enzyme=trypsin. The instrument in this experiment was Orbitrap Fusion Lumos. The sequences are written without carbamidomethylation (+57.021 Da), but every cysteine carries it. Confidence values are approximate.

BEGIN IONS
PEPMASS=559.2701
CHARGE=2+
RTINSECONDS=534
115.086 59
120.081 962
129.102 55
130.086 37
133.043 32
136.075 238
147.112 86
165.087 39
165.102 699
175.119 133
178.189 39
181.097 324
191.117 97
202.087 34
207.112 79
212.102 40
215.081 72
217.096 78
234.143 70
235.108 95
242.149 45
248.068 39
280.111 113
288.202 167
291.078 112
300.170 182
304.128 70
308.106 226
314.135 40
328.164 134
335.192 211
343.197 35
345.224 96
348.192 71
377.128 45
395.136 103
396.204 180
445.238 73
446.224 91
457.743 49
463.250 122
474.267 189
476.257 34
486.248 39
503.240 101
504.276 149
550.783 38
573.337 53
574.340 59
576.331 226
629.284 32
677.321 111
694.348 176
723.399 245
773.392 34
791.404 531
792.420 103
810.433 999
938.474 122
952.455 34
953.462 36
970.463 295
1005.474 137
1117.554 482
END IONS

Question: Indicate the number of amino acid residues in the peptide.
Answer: The peptide has 9 residues.

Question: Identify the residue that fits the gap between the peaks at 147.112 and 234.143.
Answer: The residue mass of serine (S) is 87.032, which matches the gap of 87.031.

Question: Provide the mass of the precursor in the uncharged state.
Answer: In daltons, 1116.526, from (m/z − 1.00728) × 2.

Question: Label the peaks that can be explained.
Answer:
147.112 → y(1)
234.143 → y(2)
335.192 → y(3)
463.250 → y(4)
576.331 → y(5)
723.399 → y(6)
810.433 → y(7)
970.463 → y(8)
308.106 → b(2)
395.136 → b(3)
129.102 → y(1)-H2O
130.086 → y(1)-NH3
445.238 → y(4)-H2O
446.224 → y(4)-NH3
792.420 → y(7)-H2O
952.455 → y(8)-H2O
377.128 → b(3)-H2O
280.111 → a(2)
207.112 → internal SF-CO
217.096 → internal SF-H2O
235.108 → internal SF
242.149 → internal LQ
248.068 → internal CS
343.197 → internal LQT
348.192 → internal SFL
120.081 → F immonium
133.043 → C(cam) immonium
953.462 → y(8)-H2O M+1

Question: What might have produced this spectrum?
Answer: FCSFLQTSK
Chance of being right: 0.99
Next best: -

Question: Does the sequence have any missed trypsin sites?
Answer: It has none.